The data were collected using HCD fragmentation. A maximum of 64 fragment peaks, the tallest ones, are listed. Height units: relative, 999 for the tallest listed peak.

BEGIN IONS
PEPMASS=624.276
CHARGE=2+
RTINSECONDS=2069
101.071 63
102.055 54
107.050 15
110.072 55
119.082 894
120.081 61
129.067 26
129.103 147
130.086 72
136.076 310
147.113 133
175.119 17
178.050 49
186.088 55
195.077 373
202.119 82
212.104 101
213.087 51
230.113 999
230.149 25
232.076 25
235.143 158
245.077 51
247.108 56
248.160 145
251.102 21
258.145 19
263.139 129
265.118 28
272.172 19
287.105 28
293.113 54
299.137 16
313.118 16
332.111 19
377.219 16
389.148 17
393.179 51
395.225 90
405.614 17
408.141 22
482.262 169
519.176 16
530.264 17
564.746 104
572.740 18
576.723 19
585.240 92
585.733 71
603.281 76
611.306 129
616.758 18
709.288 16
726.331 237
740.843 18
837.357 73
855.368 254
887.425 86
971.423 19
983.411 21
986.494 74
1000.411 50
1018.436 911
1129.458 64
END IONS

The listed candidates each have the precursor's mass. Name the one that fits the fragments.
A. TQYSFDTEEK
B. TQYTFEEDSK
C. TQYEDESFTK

The answer is C, TQYEDESFTK. Match counts for b and y ions: 5 for A, 5 for B and 10 for C.

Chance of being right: 99%
What each peak is:
230.11: b2
1018.44: y8
136.08: Y immonium
855.37: y7
726.33: y6
482.26: y4
129.10: y1-H2O
248.16: y2
147.11: y1
611.31: y5
564.75: y9-H2O++
212.10: b2-H2O
395.23: y3
202.12: a2
837.36: y7-H2O
130.09: y1-NH3
1129.46: y9-NH3
101.07: Q immonium
120.08: F immonium
102.06: E immonium
293.11: int YE
213.09: b2-NH3
245.08: int ED
393.18: b3
265.12: int YE-CO
230.15: y2-H2O
408.14: int YED
332.11: int DES
377.22: y3-H2O